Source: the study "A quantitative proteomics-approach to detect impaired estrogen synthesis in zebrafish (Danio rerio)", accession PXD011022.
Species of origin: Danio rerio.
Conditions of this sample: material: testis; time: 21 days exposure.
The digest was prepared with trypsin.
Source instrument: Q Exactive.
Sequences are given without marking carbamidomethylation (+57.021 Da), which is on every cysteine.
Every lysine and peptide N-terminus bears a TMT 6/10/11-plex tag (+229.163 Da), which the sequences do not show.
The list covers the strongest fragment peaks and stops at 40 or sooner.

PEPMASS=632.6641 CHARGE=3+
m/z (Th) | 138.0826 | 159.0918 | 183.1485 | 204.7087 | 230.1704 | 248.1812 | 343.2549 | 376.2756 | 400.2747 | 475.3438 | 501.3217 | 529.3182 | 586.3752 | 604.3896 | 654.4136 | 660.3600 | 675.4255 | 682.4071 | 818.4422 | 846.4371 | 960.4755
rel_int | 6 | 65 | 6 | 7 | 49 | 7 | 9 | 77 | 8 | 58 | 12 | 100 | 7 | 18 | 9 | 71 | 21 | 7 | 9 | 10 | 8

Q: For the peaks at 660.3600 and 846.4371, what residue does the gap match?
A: Peak-to-peak difference 186.0771; matches tryptophan (W), residue mass 186.0793.

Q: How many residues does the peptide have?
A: 13 amino acid residues.

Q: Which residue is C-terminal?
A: Lysine (K).

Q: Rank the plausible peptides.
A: LGEMWNSSSAEVK
Posterior probability: 0.99
Other candidates: none in contention

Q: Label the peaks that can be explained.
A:
immonium W	159.0918
whole tag	230.1704
b1	343.2549
y1	376.2756
b2	400.2747
y2	475.3438
a3	501.3217
b3	529.3182
y3-H2O	586.3752
y3	604.3896
b4	660.3600
y4	675.4255
a5	818.4422
b5	846.4371
b6	960.4755

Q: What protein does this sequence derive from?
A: High mobility group box 1b (hmgb1b, X1WFI9), residues 128 to 140.

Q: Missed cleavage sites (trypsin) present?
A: It has none.

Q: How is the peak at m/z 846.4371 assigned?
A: That's b5 at m/z 846.4371, in other words the first 5 residues (LGEMW), charge 1+.

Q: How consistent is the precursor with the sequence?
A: Calculated m/z: 632.6694; error: -8.4 ppm.